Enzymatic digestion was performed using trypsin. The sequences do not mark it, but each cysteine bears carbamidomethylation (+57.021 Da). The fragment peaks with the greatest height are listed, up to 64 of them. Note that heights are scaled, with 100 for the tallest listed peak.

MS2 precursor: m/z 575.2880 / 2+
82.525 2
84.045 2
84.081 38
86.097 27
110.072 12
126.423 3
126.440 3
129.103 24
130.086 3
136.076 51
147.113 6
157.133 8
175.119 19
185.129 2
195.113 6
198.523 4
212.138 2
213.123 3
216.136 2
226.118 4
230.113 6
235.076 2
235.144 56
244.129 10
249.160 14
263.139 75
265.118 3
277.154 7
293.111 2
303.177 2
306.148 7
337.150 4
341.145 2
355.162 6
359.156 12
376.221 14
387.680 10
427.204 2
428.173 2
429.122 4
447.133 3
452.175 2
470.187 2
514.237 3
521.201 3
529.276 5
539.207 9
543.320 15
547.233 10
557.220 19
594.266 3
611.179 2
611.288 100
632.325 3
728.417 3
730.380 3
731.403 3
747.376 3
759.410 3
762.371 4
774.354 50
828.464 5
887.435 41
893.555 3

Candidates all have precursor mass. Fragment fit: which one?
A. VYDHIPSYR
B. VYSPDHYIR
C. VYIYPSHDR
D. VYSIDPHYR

Option C. How many b and y ions match? 3 for A, 3 for B, 10 for C and 3 for D.

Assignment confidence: 0.99
Matched peaks:
175.119: y1
427.204: y3
514.237: y4
611.288: y5
306.148: y5++
774.354: y6
387.680: y6++
887.435: y7
263.139: b2
376.221: b3
594.266: y5-NH3
235.144: a2
249.160: YI-CO internal
277.154: YI internal
86.097: imm L/I
110.072: imm H
136.076: imm Y